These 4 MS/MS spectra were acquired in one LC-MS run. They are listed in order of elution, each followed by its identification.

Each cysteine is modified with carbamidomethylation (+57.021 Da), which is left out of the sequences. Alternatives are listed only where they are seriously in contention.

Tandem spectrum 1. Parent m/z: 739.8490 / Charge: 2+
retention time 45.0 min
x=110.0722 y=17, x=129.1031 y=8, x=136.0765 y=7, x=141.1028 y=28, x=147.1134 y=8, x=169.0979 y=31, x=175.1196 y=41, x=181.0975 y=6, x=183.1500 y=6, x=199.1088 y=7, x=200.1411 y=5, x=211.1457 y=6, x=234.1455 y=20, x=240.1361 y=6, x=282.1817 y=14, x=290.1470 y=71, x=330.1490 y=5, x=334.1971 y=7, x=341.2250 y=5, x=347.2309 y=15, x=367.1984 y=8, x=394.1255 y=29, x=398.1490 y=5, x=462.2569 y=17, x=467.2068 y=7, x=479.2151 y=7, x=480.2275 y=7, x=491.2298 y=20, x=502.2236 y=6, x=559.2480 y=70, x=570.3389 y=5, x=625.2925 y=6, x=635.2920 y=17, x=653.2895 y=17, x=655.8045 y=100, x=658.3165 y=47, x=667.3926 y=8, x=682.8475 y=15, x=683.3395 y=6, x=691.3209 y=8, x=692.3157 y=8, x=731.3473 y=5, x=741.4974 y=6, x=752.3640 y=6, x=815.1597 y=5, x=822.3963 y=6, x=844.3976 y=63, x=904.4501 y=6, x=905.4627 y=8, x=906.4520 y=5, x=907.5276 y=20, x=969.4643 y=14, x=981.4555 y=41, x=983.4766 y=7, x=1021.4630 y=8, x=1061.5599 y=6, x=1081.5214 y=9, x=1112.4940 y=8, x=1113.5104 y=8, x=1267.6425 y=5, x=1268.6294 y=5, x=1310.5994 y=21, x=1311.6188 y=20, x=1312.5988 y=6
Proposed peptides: {"PAPTMHWVGPDDR": "near certain, 99%"}
Chemical formula: C65H95N19O19S; Bond coverage: 10 of 12
Fragment assignments: 110.0722 [imm. H], 141.1028 [a2], 169.0979 [b2], 175.1196 [y1], 181.0975 [int. PT-H2O], 199.1088 [int. PT], 290.1470 [y2], 330.1490 [int. PTM], 367.1984 [b4], 467.2068 [int. PTMH], 480.2275 [b5-H2O], 491.2298 [y8++], 502.2236 [y4], 559.2480 [y5], 635.2920 [b6], 653.2895 [int. PTMHW], 655.8045 [y11++], 658.3165 [y6], 691.3209 [y12++], 844.3976 [y7], 981.4555 [y8], 1112.4940 [y9], 1310.5994 [y11]

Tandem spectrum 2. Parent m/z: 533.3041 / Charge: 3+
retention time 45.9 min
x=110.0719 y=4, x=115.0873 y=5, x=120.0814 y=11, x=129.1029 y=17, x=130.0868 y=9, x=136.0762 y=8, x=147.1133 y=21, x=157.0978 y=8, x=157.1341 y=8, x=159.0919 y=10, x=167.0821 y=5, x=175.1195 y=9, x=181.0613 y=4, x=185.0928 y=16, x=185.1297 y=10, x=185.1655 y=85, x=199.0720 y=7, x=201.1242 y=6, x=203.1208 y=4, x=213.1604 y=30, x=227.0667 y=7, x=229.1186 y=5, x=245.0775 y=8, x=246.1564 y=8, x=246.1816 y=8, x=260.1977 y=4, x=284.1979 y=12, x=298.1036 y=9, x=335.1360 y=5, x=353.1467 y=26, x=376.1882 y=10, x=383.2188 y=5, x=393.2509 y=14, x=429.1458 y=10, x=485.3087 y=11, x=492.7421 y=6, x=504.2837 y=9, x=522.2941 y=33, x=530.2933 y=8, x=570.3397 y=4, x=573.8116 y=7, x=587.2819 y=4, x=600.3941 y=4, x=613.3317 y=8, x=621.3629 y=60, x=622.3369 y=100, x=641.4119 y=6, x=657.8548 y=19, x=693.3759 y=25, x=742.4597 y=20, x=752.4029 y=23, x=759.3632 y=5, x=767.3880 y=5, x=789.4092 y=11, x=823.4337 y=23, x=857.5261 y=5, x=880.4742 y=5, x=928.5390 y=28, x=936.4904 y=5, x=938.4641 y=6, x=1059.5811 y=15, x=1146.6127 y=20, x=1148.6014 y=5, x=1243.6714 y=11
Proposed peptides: {"VIAAPSMWTRPQIK": "near certain, 99%"}
Chemical formula: C73H120N20O18S; Bond coverage: 11 of 13
Fragment assignments: 129.1029 [y1-H2O], 130.0868 [y1-NH3], 147.1133 [y1], 157.0978 [int. PS-CO], 157.1341 [int. IA-CO], 159.0919 [imm. W], 167.0821 [int. PS-H2O], 185.0928 [int. PS], 185.1297 [int. IA], 185.1655 [a2], 213.1604 [b2], 260.1977 [y2], 284.1979 [b3], 485.3087 [y4], 530.2933 [y8++], 573.8116 [y9++], 613.3317 [y10-H2O++], 622.3369 [y10++], 641.4119 [y5], 657.8548 [y11++], 693.3759 [y12++], 742.4597 [y6], 759.3632 [int. PSMWTR], 928.5390 [y7], 1059.5811 [y8], 1146.6127 [y9], 1243.6714 [y10]

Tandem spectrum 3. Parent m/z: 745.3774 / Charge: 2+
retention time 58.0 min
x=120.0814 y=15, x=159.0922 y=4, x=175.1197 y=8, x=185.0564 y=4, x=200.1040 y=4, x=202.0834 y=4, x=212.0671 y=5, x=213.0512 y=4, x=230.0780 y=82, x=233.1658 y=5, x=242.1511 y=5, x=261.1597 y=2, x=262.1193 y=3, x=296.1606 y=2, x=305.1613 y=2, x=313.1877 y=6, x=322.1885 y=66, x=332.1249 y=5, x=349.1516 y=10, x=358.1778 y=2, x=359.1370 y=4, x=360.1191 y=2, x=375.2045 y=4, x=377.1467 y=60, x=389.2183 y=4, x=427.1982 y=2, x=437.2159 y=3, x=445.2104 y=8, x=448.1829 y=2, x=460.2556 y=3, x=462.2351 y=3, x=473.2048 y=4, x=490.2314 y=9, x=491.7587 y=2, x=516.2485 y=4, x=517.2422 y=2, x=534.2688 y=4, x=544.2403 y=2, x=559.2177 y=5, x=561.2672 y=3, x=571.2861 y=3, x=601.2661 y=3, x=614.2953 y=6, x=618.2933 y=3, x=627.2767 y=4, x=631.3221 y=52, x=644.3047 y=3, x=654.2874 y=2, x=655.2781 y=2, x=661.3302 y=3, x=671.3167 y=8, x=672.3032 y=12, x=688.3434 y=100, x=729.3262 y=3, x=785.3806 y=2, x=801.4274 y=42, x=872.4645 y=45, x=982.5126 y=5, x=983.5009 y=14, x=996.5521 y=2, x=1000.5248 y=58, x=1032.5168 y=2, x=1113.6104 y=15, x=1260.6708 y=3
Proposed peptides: {"DNFIQALGPPDFR": "near certain, 99%"}
Chemical formula: C68H100N18O20; Bond coverage: 11 of 12
Fragment assignments: 120.0814 [imm. F], 175.1197 [y1], 200.1040 [int. QA], 202.0834 [a2], 212.0671 [b2-H2O], 213.0512 [b2-NH3], 230.0780 [b2], 233.1658 [int. FI-CO], 242.1511 [int. IQ], 261.1597 [int. FI], 262.1193 [int. NF], 305.1613 [y2-NH3], 313.1877 [int. IQA], 322.1885 [y2], 349.1516 [a3], 359.1370 [b3-H2O], 360.1191 [b3-NH3], 375.2045 [int. NFI], 377.1467 [b3], 389.2183 [int. FIQ], 437.2159 [y3], 460.2556 [int. FIQA], 462.2351 [a4], 473.2048 [b4-NH3], 490.2314 [b4], 491.7587 [y9-H2O++], 517.2422 [y4-NH3], 534.2688 [y4], 601.2661 [b5-NH3], 614.2953 [y5-NH3], 618.2933 [b5], 631.3221 [y5], 671.3167 [b6-H2O], 672.3032 [b6-NH3], 688.3434 [y6], 785.3806 [b7-NH3], 801.4274 [y7], 872.4645 [y8], 982.5126 [y9-H2O], 983.5009 [y9-NH3], 1000.5248 [y9], 1113.6104 [y10], 1260.6708 [y11]

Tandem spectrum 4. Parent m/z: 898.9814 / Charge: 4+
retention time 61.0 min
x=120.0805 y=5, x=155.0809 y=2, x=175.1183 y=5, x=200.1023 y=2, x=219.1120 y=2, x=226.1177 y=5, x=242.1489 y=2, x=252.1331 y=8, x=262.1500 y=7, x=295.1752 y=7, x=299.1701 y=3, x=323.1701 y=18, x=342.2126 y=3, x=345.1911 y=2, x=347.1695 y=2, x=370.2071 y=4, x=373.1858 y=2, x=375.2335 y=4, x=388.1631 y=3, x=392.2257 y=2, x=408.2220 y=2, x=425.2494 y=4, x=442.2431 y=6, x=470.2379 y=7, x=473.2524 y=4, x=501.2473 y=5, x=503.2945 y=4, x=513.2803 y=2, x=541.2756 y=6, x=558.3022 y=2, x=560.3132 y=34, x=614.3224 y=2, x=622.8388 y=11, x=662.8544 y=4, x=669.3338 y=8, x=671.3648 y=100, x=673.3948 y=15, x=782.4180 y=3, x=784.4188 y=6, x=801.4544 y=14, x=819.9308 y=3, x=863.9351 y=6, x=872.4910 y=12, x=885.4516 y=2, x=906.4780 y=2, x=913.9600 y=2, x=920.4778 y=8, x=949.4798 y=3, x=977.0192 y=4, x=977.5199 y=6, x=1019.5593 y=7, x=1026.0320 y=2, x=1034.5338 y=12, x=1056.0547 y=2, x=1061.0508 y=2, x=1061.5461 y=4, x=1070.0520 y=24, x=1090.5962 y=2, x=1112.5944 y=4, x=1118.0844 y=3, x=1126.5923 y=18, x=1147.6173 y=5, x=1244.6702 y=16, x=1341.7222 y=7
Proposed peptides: {"AGIGAMPALHTLNLDHNLIDALPPGAFAQLGQLSR": "near certain, 99%"}
Chemical formula: C160H258N46O46S; Bond coverage: 24 of 34
Fragment assignments: 120.0805 [imm. F], 155.0809 [int. PG], 175.1183 [y1], 200.1023 [int. AQ], 219.1120 [int. AF], 226.1177 [int. PGA], 242.1489 [b3], 252.1331 [int. PPG], 262.1500 [y2], 299.1701 [b4], 323.1701 [int. PPGA], 342.2126 [a5], 347.1695 [int. FAQ], 370.2071 [b5], 373.1858 [int. IGAM], 375.2335 [y3], 392.2257 [y7-H2O++], 470.2379 [int. PPGAF], 473.2524 [a6], 501.2473 [b6], 503.2945 [y4], 541.2756 [int. PPGAFA], 558.3022 [b12-H2O++], 560.3132 [y5], 614.3224 [y12-NH3++], 622.8388 [y12++], 662.8544 [y13-NH3++], 669.3338 [b8], 671.3648 [y13++], 673.3948 [y6], 782.4180 [b9], 801.4544 [y7], 863.9351 [b17++], 872.4910 [y8], 920.4778 [b18++], 977.0192 [b19++], 977.5199 [b19++ isotope], 1019.5593 [y9], 1034.5338 [b20++], 1061.0508 [b21-H2O++], 1061.5461 [b21-NH3++], 1070.0520 [b21++], 1090.5962 [y10], 1118.0844 [b22-NH3++], 1126.5923 [b22++], 1147.6173 [y11], 1244.6702 [y12], 1341.7222 [y13]

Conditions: In terms of species, the sample is from Homo sapiens. MS/MS fragmentation: HCD.